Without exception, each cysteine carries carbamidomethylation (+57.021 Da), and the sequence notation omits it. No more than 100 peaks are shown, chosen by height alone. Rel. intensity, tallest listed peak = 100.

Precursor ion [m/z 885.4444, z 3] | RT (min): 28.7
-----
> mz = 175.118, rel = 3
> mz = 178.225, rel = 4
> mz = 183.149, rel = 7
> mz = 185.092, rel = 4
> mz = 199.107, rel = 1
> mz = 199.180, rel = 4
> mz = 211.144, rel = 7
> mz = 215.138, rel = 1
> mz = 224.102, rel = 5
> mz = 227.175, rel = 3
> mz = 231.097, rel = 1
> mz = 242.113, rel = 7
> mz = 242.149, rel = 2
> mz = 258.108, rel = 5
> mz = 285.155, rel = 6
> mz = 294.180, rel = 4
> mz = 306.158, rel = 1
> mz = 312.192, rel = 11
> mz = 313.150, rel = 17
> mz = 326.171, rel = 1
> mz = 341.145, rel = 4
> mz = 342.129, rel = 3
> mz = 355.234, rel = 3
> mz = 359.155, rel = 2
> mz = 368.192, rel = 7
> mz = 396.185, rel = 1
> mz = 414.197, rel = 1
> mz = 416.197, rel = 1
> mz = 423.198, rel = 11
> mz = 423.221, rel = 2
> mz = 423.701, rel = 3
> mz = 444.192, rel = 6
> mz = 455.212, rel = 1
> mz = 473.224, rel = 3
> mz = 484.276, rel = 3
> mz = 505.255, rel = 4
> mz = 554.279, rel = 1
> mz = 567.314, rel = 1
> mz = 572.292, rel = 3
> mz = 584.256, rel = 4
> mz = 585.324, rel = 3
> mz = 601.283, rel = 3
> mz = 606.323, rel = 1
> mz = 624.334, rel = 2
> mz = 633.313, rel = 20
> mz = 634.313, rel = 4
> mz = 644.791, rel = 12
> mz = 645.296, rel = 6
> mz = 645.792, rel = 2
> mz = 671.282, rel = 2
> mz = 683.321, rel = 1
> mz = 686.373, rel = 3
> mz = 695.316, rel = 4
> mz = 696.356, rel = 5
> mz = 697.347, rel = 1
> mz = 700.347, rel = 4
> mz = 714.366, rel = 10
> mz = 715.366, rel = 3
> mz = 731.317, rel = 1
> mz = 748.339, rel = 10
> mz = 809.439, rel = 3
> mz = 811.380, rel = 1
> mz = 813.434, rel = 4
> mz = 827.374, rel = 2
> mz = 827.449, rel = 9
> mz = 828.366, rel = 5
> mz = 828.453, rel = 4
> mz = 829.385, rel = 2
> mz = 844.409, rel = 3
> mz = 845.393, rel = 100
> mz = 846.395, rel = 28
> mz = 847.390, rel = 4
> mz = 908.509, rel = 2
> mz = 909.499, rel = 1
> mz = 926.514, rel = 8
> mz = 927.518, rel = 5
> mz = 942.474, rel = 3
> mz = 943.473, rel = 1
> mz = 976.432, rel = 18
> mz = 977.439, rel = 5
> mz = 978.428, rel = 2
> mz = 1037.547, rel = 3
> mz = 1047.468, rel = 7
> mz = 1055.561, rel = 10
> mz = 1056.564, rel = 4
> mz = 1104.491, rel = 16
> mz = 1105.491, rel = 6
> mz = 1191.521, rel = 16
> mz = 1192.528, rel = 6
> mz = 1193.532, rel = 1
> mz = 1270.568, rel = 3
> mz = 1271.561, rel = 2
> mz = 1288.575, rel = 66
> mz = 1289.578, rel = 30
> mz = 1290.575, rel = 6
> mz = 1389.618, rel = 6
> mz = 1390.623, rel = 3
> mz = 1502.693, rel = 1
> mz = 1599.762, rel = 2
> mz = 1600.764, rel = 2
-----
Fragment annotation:
y1+ +R 175.12
y2+ +M 306.16
y4+ +AQ 505.26
y5+ +Q 633.31
y6+ +N[Deamidated] 748.34
y7+ +P 845.39
y7++ 423.20
y8+ +M 976.43
y9+ +A 1047.47
y10+ +G 1104.49
y11+ +S 1191.52
y12+ +P 1288.58
y12++ 644.79
y13+ +T 1389.62
y13++ 695.32
y14+ +L 1502.69
y15+ +P 1599.76
b2+ +LL 227.18
b3+ +Q 355.23
b4+ +E 484.28
b5+ +T 585.32
b6+ +E 714.37
b7+ +L 827.45
b8+ +V 926.51
b9+ +E 1055.56
y6-NH3+ 731.32
y7-NH3+ 828.37
y12-H2O+ 1270.57
b5-H2O+ 567.31
b6-H2O+ 696.36
b7-H2O+ 809.44
b8-H2O+ 908.51
b8-NH3+ 909.50
b9-H2O+ 1037.55
a2+ 199.18
a6+ 686.37
internal-PL-CO 183.15
internal-PS 185.09
internal-TP 199.11
internal-PL 211.14
internal-LT 215.14
internal-PSG-H2O 224.10
internal-ET 231.10
internal-PSG 242.11
internal-LQ 242.15
internal-QE 258.11
internal-PLT-H2O 294.18
internal-PLT 312.19
internal-PSGA 313.15
internal-VEP 326.17
internal-PN[Deamidated]Q 341.15
internal-QET 359.16
internal-PSGAM 444.19
internal-ETEL 473.22
internal-PN[Deamidated]QAQM 671.28
y7++ iso1 423.70
y5+ iso1 634.31
y12++ iso1 645.30
y12++ iso2 645.79
b6+ iso1 715.37
b7+ iso1 828.45
y7+ iso1 846.40
b8+ iso1 927.52
y8+ iso1 977.44
b9+ iso1 1056.56
y10+ iso1 1105.49
y11+ iso1 1192.53
y11+ iso2 1193.53
y12-H2O+ iso1 1271.56
y12+ iso1 1289.58
y12+ iso2 1290.58
y13+ iso1 1390.62
y15+ iso1 1600.76
Ranking:
#1 LLQETELVEPLTPSGAMPN[Deamidated]QAQMR | 0.98
Modified residues: deamidation on N19; Molecular formula: C113H188N30O39S2; Calculated monoisotopic mass: 2653.3091 Da; Error: +0.8 ppm; Share of listed intensity explained: 89%; Bonds covered: 21 of 23; From protein: Receptor tyrosine-protein kinase erbB-2 (ERBB2, P04626); Species: Homo sapiens; Observed mass: 2653.311 Da

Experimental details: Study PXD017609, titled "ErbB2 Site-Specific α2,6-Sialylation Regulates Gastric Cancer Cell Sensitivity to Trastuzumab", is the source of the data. The sample was obtained from Homo sapiens. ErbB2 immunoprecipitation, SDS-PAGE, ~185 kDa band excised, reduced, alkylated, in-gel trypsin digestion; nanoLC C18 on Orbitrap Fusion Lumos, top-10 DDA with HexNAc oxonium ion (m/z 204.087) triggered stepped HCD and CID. Sample details: material: ErbB2 immunoprecipitate, gel band. Proteins were cut into peptides with trypsin. Acquired with HCD fragmentation.